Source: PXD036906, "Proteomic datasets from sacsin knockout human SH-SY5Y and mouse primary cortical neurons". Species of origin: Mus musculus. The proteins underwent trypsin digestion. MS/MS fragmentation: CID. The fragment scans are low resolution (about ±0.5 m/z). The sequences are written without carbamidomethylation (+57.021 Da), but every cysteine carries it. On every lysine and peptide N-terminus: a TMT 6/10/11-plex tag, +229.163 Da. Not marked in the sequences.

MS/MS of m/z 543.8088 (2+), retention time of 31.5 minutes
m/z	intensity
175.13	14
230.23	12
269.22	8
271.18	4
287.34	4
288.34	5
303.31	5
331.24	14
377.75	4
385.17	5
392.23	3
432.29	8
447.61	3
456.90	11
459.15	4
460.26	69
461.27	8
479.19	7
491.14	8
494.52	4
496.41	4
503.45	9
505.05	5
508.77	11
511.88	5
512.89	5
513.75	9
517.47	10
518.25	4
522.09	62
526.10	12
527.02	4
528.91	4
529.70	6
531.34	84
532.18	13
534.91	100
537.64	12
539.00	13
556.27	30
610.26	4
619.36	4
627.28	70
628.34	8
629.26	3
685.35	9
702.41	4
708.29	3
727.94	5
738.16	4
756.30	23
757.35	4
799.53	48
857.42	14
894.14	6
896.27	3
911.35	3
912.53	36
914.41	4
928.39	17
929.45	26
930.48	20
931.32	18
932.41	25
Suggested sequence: TEAPGNLR
Certainty: very strong, 99%
Elemental formula: C43[13C]4H80N13[15N]O15; Theoretical neutral mass: 1085.6032 Da; Precursor mass error: -0.2 ppm; Protein's organism: Mus musculus; Observed mass: 1085.603 Da; Order not shown by the fragments: none
Ion assignments: 175.13 (y1+), 230.23 (y4++), 271.18 (y2-NH3+), 288.34 (y2+), 303.31 (a1+), 331.24 (b1+), 385.17 (y3-NH3+), 432.29 (a2+), 460.26 (b2+), 461.27 (b2+ isotope), 503.45 (a3+), 531.34 (b3+), 532.18 (b3+ isotope), 534.91 (p-H2O++), 556.27 (y5+), 627.28 (y6+), 685.35 (b5+), 756.30 (y7+), 757.35 (y7+ isotope), 799.53 (b6+), 912.53 (b7+)